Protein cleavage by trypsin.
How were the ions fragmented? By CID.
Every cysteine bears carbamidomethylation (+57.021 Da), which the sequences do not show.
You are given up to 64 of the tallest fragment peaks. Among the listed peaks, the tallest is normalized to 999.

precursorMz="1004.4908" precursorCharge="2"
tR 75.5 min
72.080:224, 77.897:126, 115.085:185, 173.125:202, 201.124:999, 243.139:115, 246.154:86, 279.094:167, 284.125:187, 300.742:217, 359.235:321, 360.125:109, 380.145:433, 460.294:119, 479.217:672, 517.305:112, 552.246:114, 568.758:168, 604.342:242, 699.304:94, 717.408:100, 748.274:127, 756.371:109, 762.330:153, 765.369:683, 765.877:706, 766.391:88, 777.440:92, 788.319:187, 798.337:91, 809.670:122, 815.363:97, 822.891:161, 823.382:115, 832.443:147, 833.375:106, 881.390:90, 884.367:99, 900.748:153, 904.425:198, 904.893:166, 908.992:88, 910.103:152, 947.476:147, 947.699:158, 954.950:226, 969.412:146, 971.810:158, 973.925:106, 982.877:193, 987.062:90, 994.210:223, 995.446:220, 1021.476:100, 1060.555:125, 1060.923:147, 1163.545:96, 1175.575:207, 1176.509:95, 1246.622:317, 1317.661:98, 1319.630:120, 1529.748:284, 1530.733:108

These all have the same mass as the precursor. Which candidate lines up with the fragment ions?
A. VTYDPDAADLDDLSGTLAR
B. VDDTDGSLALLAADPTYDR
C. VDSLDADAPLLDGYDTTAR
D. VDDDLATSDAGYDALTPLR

Choice A, VTYDPDAADLDDLSGTLAR. Matched fragment ions of the b and y series: 21 for A, 2 for B, 2 for C and 1 for D.

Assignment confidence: very likely
Marked peaks: 246.154 -> y2+ | 359.235 -> y3+ | 460.294 -> y4+ | 517.305 -> y5+ | 604.342 -> y6+ | 832.443 -> y8+ | 947.476 -> y9+ | 1060.555 -> y10+ | 1175.575 -> y11+ | 1246.622 -> y12+ | 1317.661 -> y13+ | 1529.748 -> y15+ | 765.369 -> y15++ | 822.891 -> y16++ | 904.425 -> y17++ | 954.950 -> y18++ | 201.124 -> b2+ | 479.217 -> b4+ | 762.330 -> b7+ | 833.375 -> b8+ | 1176.509 -> b11+ | 756.371 -> y15-H2O++ | 815.363 -> b8-H2O+ | 173.125 -> a2+ | 284.125 -> internal PDA | 380.145 -> internal TYD | 72.080 -> immonium V | 765.877 -> y15++ isotope